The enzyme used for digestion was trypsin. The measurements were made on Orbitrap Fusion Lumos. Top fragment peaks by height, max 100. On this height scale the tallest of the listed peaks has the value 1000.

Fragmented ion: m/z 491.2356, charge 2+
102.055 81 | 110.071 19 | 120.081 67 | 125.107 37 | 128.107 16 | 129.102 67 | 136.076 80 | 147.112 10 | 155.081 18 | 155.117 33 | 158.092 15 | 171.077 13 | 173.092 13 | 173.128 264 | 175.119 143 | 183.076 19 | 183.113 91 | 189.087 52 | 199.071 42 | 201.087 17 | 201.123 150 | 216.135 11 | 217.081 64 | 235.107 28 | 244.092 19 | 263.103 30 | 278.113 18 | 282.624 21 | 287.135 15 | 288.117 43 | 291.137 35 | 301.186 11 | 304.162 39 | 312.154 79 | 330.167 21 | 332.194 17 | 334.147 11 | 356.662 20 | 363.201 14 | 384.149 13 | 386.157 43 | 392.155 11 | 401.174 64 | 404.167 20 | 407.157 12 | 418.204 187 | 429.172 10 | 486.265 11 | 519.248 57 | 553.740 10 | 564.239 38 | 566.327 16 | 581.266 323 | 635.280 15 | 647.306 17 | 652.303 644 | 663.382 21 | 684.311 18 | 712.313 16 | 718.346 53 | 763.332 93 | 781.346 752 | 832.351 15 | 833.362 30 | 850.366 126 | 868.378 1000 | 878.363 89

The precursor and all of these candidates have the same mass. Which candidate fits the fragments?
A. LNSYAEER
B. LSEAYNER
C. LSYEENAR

B, sequence LSEAYNER. Matched b and y fragment ions: 3 for A, 10 for B and 4 for C.

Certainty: very strong, 99%
Explained peaks: y1 (175.119), y2 (304.162), y3 (418.204), y4 (581.266), y4^2 (291.137), y5 (652.303), y6 (781.346), y7 (868.378), b2 (201.123), b3 (330.167), y1-NH3 (158.092), y2-NH3 (287.135), y3-NH3 (401.174), y4-NH3 (564.239), y4-NH3^2 (282.624), y5-NH3 (635.280), y6-H2O (763.332), y7-H2O (850.366), b2-H2O (183.113), b3-H2O (312.154), a2 (173.128), internal-EA-CO (173.092), internal-EA-H2O (183.076), internal-SE-CO (189.087), internal-SE-H2O (199.071), internal-EA (201.087), internal-SE (217.081), internal-AY (235.107), internal-NE (244.092), internal-YN (278.113), internal-SEA (288.117), internal-YNE (407.157), imm. E (102.055), imm. Y (136.076)